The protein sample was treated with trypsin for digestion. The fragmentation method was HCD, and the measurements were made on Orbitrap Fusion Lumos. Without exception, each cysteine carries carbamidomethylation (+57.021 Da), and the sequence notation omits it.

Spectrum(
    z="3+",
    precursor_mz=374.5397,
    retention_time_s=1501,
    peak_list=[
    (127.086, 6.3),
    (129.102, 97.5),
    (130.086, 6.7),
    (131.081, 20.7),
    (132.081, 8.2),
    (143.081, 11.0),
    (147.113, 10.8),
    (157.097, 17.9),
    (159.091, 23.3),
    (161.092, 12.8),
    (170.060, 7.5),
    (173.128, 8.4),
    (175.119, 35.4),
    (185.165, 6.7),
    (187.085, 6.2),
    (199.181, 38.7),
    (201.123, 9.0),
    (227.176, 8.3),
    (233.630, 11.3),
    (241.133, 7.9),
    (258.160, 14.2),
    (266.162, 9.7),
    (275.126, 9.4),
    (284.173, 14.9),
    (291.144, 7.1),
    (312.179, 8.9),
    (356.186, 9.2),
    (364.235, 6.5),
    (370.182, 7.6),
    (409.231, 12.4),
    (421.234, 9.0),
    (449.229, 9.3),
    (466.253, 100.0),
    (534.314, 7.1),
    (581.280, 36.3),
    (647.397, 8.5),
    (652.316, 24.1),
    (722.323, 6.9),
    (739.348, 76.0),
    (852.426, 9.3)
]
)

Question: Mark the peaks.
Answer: 175.119 (y(1)) | 312.179 (y(2)) | 409.231 (y(3)) | 466.253 (y(4)) | 233.630 (y(4)++) | 581.280 (y(5)) | 291.144 (y(5)++) | 652.316 (y(6)) | 739.348 (y(7)) | 370.182 (y(7)++) | 852.426 (y(8)) | 157.097 (b(2)) | 449.229 (y(4)-NH3) | 722.323 (y(7)-NH3) | 129.102 (a(2)) | 173.128 (internal LS-CO) | 199.181 (internal LL-CO) | 201.123 (internal LS) | 227.176 (internal LL)

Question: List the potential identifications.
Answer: GVLLSADGPHR
Probability correct: 0.99
Other candidates: -

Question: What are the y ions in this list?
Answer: y1, y2, y3, y4, y5, y6, y7 and y8.